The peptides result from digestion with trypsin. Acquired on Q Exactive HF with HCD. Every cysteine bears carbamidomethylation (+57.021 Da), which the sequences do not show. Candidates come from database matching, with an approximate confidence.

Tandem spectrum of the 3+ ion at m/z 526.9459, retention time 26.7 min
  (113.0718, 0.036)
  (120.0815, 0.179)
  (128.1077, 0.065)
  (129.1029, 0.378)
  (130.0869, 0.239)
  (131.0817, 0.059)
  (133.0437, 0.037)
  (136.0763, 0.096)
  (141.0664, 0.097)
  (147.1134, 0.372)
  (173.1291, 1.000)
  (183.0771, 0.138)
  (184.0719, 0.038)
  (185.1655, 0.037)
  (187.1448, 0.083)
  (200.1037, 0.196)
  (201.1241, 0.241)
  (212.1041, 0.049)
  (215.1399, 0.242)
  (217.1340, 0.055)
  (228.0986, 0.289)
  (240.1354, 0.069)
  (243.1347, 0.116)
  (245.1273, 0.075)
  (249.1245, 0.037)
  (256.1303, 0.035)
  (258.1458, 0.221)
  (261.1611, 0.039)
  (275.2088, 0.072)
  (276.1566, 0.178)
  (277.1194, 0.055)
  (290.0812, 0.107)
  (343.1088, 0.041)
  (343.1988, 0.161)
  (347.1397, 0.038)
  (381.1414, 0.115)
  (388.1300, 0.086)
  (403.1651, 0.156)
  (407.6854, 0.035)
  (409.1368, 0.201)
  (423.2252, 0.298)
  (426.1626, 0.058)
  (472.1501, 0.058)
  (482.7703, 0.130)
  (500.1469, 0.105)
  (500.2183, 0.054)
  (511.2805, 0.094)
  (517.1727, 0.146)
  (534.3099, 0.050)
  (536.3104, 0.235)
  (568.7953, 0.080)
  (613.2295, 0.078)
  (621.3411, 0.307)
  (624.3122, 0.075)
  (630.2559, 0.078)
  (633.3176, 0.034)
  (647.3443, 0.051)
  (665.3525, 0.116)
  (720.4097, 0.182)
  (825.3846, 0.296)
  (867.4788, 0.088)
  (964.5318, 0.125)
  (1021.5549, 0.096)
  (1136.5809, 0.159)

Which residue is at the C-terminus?
K = lysine.

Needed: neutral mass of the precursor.
(m/z − 1.00728) × 3 = 1577.816 Da.

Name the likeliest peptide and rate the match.
TVLEN[Deamidated]GPFVSCVKK
Probability: 99%
Other contenders: none

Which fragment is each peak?
120.0815 is immonium F; 129.1029 is y1-H2O; 130.0869 is y1-NH3; 133.0437 is immonium C(cam); 147.1134 is y1; 173.1291 is a2; 201.1241 is b2; 215.1399 is internal LE-CO; 217.1340 is internal PF-CO; 243.1347 is internal LE; 245.1273 is internal PF; 275.2088 is y2; 347.1397 is internal VSC; 482.7703 is y8 2+; 511.2805 is y9 2+; 534.3099 is y4; 568.7953 is y10 2+; 621.3411 is y5; 624.3122 is y11-H2O 2+; 633.3176 is y11 2+; 720.4097 is y6; 867.4788 is y7; 964.5318 is y8; 1021.5549 is y9; 1136.5809 is y10

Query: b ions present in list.
b2.

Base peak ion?
The peak at m/z 173.1291 comes from a2, that is, the first 2 residues (TV), charge 1+, minus CO.

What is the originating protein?
Serotransferrin (TF, A0A452RUE7, Ursus americanus), residues 48 to 61; number of other genes with the same peptide: 2.

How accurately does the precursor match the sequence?
From the calculated m/z, 526.9447, an error of +2.2 ppm follows.